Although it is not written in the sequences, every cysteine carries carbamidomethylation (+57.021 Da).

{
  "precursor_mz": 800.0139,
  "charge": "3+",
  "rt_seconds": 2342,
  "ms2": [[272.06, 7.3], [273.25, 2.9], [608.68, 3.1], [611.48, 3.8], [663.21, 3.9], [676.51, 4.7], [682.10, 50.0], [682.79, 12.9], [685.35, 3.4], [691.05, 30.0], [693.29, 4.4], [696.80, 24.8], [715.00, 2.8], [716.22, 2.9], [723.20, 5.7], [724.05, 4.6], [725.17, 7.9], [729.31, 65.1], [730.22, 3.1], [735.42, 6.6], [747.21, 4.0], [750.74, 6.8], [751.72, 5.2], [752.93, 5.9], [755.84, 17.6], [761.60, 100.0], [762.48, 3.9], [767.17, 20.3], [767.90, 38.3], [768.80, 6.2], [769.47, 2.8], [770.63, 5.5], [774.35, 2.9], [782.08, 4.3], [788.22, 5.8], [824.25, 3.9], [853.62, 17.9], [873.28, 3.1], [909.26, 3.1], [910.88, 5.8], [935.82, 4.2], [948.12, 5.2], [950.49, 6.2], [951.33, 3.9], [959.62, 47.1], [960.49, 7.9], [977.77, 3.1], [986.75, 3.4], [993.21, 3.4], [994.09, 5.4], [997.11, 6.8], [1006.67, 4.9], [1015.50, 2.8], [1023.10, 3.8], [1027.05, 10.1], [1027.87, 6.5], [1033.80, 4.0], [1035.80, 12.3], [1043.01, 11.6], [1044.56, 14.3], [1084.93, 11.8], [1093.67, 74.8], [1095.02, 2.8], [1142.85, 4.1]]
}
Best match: IVTS[Phospho]PDGLDTYSSGDKVGSS[Phospho]PR
Probability: 0.55
Next best: IVTS[Phospho]PDGLDTYSSGDKVGS[Phospho]SPR, probability 0.10; IVTS[Phospho]PDGLDTYS[Phospho]SGDKVGSSPR, probability 0.10; IVTS[Phospho]PDGLDTYSS[Phospho]GDKVGSSPR, probability 0.10
The doubt is over which residue is modified.
From protein: Coiled-coil domain-containing protein 138 (Ccdc138, Q0VF22) | Protein positions: 61-82
Peak annotations (first sequence): y12-H3PO4²⁺ (611.48); y6 (682.10); b6 (693.29); y16²⁺ (853.62); y18²⁺ (959.62); y19-H3PO4²⁺ (994.09); y19²⁺ (1043.01); y20-H3PO4²⁺ (1044.56); y20-H2O²⁺ or y20-NH3²⁺ (1084.93); y20²⁺ (1093.67)

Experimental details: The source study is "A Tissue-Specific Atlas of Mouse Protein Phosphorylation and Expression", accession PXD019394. The biological source of the sample is Mus musculus. Experimental condition: run type: fraction series; material: testis; extract: phosphopeptides, SCX-IMAC enrichment; fraction: 4. enzyme=trypsin. Fragmentation by CID; spectra measured on LTQ Orbitrap. Fragments were measured at unit resolution, so match them within 0.5 m/z.